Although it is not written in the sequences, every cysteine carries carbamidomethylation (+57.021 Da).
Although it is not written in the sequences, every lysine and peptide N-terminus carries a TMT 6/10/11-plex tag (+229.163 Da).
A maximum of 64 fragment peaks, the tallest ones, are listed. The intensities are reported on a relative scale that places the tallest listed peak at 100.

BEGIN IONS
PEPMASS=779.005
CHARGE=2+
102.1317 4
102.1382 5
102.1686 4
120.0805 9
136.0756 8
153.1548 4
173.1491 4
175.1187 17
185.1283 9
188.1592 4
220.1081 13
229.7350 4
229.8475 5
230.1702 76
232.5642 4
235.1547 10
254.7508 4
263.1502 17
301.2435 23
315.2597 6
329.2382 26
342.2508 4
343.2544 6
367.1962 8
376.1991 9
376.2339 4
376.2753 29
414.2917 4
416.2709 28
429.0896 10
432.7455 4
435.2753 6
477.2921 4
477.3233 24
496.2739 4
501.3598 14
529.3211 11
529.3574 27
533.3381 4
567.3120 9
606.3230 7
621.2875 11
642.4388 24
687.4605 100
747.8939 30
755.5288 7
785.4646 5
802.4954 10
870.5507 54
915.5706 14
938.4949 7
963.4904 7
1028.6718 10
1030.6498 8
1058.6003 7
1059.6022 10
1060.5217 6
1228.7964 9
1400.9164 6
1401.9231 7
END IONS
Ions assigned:
376.28	y1 +K
477.32	y2 +T
687.46	y4 +PL
802.50	y5 +D
915.57	y6 +L
329.24	b1 +V
416.27	b2 +S
529.36	b3 +I
642.44	b4 +I
755.53	b5 +L
870.55	b6 +D
785.46	y5-NH3
301.24	a1
501.36	a3
230.17	whole tag
Proposed sequence: VSIILDPLTK
Estimated confidence: 0.99
Chemical formula: C67[13C]8H131N13[15N]2O19
Share of listed intensity explained: 58%
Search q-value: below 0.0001
Observed mass: 1555.995 Da
Residues whose order the peaks leave open: P7-L8

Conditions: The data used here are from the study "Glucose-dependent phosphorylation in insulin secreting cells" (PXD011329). Species: Rattus norvegicus. enzyme=trypsin. Mass spectrometer: LTQ Orbitrap Elite.